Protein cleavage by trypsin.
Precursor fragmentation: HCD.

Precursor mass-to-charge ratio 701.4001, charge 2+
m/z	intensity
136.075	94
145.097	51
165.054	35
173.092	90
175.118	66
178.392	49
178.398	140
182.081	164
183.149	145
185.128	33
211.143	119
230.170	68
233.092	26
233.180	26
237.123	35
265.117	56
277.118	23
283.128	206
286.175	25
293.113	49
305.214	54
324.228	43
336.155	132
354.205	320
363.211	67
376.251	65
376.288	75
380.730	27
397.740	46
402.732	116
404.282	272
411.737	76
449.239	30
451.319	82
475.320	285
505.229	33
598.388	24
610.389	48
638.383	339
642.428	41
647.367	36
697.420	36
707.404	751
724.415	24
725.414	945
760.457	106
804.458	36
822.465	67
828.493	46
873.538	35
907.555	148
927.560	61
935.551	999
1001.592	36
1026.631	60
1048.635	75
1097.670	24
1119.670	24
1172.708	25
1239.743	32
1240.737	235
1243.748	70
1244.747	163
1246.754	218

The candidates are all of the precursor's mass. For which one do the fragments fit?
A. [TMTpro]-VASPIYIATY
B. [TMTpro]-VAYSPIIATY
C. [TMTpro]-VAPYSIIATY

Answer B: [TMTpro]-VAYSPIIATY. Number of matched b and y ions: 7 for A, 10 for B and 8 for C.

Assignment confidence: high
Fragment annotation:
* 136.075 = Imm-Y
* 145.097 = internal-AT-CO
* 173.092 = internal-AT
* 182.081 = y1
* 183.149 = internal-PI-CO
* 185.128 = internal-IA
* 211.143 = internal-PI
* 265.117 = y2-H2O
* 283.128 = y2
* 286.175 = internal-IAT
* 305.214 = intact tag
* 324.228 = internal-PII
* 336.155 = y3-H2O
* 376.288 = a1
* 404.282 = b1
* 449.239 = y4-H2O
* 475.320 = b2
* 610.389 = a3
* 638.383 = b3
* 697.420 = a4
* 707.404 = b4-H2O
* 725.414 = b4
* 804.458 = b5-H2O
* 822.465 = b5
* 907.555 = a6
* 935.551 = b6
* 1048.635 = b7
* 1119.670 = b8